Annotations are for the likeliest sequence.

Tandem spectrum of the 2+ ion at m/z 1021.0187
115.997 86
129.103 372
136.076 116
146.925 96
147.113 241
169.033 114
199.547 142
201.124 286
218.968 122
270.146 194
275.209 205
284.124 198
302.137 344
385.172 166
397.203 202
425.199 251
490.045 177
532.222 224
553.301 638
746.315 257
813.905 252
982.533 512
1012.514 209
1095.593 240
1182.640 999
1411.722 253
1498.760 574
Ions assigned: 147.113 y1+ +K | 275.209 y2+ +K | 553.301 y4+ +YD | 982.533 y8+ | 1095.593 y9+ +L | 1182.640 y10+ +S | 813.905 y14++ | 302.137 b3+ +VDS | 746.315 b7+ | 129.103 y1-H2O+ | 284.124 b3-H2O+ | 397.203 b4-H2O+ | 1012.514 precursor-NH3++ | 201.124 int. SL | 136.076 Y immonium
Hits: {"VDSLSEDISLTQSIYDKK": "99%"}
Error: -1.7 ppm | Intensity explained: 68% | Backbone bonds with an ion: 9 of 17 | Organism: Homo sapiens | Order not fixed by the main ion series: V1-S3, S5-D7, T11-I14, Y15-D16

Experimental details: Origin (species): Homo sapiens. Protease used: trypsin. Fragmentation mode: HCD.